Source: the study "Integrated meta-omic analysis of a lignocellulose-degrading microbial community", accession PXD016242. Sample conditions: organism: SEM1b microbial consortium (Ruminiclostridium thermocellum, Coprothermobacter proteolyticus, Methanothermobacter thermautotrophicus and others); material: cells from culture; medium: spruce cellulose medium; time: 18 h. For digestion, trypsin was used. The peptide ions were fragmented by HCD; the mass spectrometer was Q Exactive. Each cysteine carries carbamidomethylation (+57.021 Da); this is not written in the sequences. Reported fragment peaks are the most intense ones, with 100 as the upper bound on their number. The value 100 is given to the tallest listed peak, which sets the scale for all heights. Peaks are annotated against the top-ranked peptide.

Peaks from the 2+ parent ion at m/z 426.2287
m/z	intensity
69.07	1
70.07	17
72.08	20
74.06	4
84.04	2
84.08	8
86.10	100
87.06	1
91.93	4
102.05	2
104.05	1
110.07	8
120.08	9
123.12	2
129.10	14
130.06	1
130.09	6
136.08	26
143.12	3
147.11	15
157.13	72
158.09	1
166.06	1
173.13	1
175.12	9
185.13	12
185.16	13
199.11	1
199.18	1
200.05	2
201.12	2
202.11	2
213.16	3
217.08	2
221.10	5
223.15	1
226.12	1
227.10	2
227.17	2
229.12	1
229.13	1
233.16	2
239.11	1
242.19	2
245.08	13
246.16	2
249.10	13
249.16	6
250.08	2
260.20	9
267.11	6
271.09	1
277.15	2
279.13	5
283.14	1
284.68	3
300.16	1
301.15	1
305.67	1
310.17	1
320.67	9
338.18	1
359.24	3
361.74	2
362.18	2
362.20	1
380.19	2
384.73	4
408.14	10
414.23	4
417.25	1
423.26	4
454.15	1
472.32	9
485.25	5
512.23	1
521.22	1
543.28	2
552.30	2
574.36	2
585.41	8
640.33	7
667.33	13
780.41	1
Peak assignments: 147.11 y1 +K, 260.20 y2 +L, 423.26 y3 +Y, 552.30 y4 +E, 667.33 y5 +D, 780.41 y6 +I, 185.13 b2 +AI, 300.16 b3 +D, 129.10 y1-18, 130.09 y1-17, 242.19 y2-18, 157.13 a2, 201.12 ID-28 internal, 217.08 DE-28 internal, 229.12 ID internal, 245.08 DE internal, 249.16 YL-28 internal, 277.15 YL internal, 408.14 DEY internal, 521.22 IDEY internal, 84.04 immonium E-18, 84.08 immonium K-17, 86.10 immonium L/I, 102.05 immonium E, 136.08 immonium Y
Possible sequences: {"AIDEYLK": "99%"}
Mods: none; Calculated mass: 850.4436 Da; Explained intensity: 60%